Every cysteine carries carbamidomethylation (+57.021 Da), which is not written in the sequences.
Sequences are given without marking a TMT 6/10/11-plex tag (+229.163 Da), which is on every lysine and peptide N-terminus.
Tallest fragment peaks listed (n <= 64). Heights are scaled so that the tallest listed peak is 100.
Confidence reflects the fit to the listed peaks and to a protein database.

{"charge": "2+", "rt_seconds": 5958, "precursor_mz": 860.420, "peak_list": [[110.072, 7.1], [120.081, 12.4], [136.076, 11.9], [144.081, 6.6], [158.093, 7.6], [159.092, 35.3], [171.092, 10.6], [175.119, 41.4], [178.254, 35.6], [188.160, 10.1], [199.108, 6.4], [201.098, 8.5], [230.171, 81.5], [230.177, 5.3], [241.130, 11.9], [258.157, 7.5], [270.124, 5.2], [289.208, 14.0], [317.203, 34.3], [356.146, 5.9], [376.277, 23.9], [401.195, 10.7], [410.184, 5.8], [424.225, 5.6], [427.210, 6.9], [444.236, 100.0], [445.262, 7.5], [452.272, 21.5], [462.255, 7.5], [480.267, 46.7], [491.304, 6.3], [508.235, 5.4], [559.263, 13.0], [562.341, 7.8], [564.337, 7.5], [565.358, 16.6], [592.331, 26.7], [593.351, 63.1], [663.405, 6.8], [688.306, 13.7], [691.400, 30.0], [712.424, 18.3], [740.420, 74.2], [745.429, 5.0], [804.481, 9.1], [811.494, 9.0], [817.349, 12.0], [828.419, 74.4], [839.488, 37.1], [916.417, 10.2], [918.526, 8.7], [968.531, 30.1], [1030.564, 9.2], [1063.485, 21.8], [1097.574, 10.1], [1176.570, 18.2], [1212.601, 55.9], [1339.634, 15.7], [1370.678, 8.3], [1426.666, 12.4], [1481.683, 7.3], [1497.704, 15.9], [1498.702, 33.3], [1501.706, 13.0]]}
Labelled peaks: 175.119: y1 +R, 508.235: y3 +WM[Oxidation], 317.203: b1 +S, 480.267: b2 +Y, 593.351: b3 +L, 740.420: b4 +F, 839.488: b5 +V, 968.531: b6 +E, 1097.574: b7 +E, 1212.601: b8 +D, 158.093: y1-NH3, 258.157: y2-CH4SO, 444.236: y3-CH4SO, 559.263: y4-CH4SO, 688.306: y5-CH4SO, 817.349: y6-CH4SO, 916.417: y7-CH4SO, 1063.485: y8-CH4SO, 1176.570: y9-CH4SO, 1339.634: y10-CH4SO, 462.255: b2-H2O, 289.208: a1, 452.272: a2, 565.358: a3, 712.424: a4, 811.494: a5, 828.419: precursor-CH4SO^2, 424.225: int. YLF, 120.081: imm(F), 136.076: imm(Y), 159.092: imm(W), 230.171: intact tag
Suggested sequence: SYLFVEEDWM[Oxidation]R - almost certain, 99%
Molecular formula: C76[13C]4H115N16[15N]O23S
Explained intensity: 71%
Cleavages seen: 9 of 10
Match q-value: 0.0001
From protein: Uroporphyrinogen decarboxylase (URO-D) domain-containing protein (Dhaf_3885, B8FSB3)
Protein's organism: Desulfitobacterium hafniense
Residues whose order the peaks leave open: W9-M10

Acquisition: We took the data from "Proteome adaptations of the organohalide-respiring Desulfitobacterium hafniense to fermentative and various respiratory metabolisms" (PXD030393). The biological source of the sample is Desulfitobacterium hafniense DCB-2. The sample: strain: DCB-2; material: cells; extract: OFF-Gel peptide fraction; fraction: 01. The digestion used trypsin. Fragmentation by HCD; spectra measured on Orbitrap Fusion Lumos.